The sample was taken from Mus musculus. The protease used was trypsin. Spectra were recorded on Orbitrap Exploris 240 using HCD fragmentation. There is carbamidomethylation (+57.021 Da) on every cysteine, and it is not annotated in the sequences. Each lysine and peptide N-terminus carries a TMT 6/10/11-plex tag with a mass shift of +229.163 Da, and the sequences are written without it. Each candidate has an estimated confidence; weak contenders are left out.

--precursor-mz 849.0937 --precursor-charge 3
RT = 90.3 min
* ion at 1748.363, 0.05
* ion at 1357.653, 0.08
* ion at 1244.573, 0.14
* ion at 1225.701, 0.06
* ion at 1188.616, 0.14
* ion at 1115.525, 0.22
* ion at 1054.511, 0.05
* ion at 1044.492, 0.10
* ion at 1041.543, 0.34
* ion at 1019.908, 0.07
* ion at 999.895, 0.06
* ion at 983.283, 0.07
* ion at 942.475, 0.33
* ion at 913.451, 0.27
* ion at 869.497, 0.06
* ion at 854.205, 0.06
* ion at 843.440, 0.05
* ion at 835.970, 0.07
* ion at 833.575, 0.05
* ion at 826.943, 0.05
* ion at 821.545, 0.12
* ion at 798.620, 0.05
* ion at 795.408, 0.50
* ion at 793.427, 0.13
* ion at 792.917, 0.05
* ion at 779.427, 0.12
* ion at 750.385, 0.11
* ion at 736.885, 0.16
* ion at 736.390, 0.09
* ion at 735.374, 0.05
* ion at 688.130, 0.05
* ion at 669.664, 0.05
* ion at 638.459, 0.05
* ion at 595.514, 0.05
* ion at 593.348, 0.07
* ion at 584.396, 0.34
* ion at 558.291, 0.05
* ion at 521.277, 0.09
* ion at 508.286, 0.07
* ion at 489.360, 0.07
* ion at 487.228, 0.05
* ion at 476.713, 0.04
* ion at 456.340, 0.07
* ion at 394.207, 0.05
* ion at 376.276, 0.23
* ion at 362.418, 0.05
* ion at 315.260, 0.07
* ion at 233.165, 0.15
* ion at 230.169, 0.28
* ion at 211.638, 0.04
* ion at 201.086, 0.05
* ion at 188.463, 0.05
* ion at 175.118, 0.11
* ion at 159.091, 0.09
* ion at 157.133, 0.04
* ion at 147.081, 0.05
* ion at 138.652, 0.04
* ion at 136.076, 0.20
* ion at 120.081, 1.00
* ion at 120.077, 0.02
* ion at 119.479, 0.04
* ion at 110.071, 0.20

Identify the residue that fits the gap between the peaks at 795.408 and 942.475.
The difference is 147.067, which corresponds to phenylalanine (F), residue mass 147.068.

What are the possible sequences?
{"SIYSDFVFLEAMYNQGYIR": 0.99}

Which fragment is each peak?
120.081,immonium F
136.076,immonium Y
175.118,y1
201.086,EA internal
230.169,whole tag
508.286,y4
593.348,b3
750.385,y6
795.408,b5
913.451,y7
942.475,b6
1041.543,b7
1044.492,y8
1115.525,y9
1188.616,b8
1244.573,y10
1357.653,y11

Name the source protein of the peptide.
NADH dehydrogenase [ubiquinone] 1 alpha subcomplex subunit 10, mitochondrial (Ndufa10, Q99LC3), residues 162 to 180.